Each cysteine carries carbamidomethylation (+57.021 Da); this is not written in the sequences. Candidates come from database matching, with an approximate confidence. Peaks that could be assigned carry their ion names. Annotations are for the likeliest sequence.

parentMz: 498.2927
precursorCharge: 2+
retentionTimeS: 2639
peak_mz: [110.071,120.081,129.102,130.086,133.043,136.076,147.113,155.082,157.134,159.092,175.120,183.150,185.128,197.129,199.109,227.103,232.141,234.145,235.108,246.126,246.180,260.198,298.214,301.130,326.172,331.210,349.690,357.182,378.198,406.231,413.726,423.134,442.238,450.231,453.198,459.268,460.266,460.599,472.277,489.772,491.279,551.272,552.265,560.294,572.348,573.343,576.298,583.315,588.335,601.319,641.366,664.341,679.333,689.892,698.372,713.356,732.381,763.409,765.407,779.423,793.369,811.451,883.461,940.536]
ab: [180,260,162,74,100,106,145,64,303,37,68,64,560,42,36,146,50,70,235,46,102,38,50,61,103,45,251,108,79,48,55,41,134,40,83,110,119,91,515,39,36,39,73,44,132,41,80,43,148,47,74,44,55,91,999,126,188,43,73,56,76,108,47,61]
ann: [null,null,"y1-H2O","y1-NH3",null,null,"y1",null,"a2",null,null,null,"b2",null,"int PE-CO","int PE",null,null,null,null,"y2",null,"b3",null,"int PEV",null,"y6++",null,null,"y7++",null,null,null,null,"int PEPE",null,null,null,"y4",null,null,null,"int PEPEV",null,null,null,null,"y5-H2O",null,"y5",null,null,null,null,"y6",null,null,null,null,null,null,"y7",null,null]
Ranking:
1) ALIPEPEVK (confidence 99%)
Elemental formula: C46H78N10O14; Calculated mass: 994.5699 Da; Error: +1.0 ppm; Matched intensity: 51%; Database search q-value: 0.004; Precursor neutral mass: 994.571 Da; Order taken from the database: A1-L2, P6-E7

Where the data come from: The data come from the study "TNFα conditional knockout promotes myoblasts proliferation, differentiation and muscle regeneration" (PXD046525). Biological source: Mus musculus. Experimental condition: material: primary myoblasts; genotype: floxed control (Tnf flox); time: 2 days differentiation; extract: cytoplasmic protein fraction. Protein digestion was performed with trypsin. The spectra come from Orbitrap Exploris 480, and fragmentation was by HCD.